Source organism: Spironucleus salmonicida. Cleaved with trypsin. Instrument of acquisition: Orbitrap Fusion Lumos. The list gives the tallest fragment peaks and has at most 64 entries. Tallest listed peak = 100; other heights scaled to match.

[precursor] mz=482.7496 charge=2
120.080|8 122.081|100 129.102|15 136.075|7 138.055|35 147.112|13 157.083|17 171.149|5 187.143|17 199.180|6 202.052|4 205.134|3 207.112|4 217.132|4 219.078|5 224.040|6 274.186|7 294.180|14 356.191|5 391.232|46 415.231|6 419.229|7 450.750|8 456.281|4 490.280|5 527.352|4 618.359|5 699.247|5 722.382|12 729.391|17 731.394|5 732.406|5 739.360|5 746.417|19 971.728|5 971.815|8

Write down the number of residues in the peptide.
Residue count: 8.

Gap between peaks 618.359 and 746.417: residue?
A gap of 128.058 fits glutamine (Q), residue mass 128.059.

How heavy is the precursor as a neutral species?
Taking the proton mass 1.00728 off the m/z and then multiplying by 2 gives 963.485 Da.

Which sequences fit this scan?
AM(+15.99)QNLPFK (very high)

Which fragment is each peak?
120.08 imm. F | 129.10 y1-H2O | 147.11 y1 | 219.08 b2 | 294.18 y2 | 356.19 int QNL | 391.23 y3 | 450.75 parent-CH4SO^2 | 618.36 y5 | 729.39 y6-NH3 | 746.42 y6

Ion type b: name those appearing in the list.
b2.

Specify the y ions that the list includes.
y1, y2, y3, y5 and y6.

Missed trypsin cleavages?
Zero missed sites.

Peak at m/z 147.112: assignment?
At m/z 147.112: y1, corresponding to the last residue (K), charge 1+.